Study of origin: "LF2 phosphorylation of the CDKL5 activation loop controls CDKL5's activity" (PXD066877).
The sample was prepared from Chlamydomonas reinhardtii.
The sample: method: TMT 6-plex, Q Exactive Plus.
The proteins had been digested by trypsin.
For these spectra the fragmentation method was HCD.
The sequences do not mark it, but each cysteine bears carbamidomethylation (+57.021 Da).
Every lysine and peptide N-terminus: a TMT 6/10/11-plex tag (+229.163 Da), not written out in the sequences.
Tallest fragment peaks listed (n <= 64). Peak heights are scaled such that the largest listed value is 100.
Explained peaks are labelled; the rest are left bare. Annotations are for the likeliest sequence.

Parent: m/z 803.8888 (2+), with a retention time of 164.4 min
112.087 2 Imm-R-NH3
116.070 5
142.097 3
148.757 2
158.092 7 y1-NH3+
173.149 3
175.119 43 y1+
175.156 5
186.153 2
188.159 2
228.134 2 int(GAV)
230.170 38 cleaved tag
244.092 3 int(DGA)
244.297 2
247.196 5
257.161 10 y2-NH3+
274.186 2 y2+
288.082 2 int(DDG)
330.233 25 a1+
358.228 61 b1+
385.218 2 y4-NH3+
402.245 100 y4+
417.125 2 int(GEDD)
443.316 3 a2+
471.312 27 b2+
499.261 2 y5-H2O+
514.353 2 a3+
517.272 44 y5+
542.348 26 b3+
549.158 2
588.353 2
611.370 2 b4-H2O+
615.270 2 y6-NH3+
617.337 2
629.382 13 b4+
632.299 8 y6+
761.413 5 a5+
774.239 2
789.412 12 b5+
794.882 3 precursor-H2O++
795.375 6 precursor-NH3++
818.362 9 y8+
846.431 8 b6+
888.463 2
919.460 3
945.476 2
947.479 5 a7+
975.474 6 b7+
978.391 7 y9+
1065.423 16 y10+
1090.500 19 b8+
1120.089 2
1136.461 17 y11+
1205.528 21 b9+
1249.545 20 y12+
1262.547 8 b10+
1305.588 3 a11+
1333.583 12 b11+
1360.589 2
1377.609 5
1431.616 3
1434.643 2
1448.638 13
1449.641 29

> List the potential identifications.
QLASCGEDDGAVR
Confidence in the match: 99%
Could also be: none close

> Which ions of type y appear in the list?
y1, y2, y4, y5, y6, y8, y9, y10, y11 and y12.

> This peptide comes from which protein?
NACHT domain-containing protein (CHLRE_17g723450v5, A0A2K3CQG1), residues 1026 to 1038.